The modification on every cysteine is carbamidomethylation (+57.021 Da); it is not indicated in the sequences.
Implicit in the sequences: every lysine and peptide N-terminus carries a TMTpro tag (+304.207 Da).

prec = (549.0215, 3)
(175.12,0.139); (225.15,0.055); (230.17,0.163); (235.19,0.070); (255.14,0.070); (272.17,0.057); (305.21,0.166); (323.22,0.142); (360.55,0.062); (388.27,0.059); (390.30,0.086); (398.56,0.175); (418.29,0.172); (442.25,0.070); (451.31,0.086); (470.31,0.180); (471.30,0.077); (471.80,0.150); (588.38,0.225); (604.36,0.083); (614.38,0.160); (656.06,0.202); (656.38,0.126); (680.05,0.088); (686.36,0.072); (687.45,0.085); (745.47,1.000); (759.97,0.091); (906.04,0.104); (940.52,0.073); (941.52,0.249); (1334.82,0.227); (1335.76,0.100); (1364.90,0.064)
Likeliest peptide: IPLKDVVPR - very strong
Chemical formula: C64[13C]14H135N15[15N]4O18 | Calculated monoisotopic mass: 1644.0584 Da | Share of listed intensity explained: 27% | Bonds covered: 4 of 8 | Measured neutral mass: 1644.043 Da | Stretches of unproven order: P2-D5
Fragment ions:
175.12: y1
255.14: y2-NH3
272.17: y2
305.21: intact tag
390.30: a1
418.29: b1
470.31: y4
588.38: b5^2
614.38: y8^2
687.45: b7^2

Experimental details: The study's record names Homo sapiens and Bos taurus. Experimental condition: strain: Expi293; material: cell line tryptic peptides; treatment: Tris quench. Protein cleavage by trypsin. Which instrument and fragmentation? Orbitrap Ascend and HCD.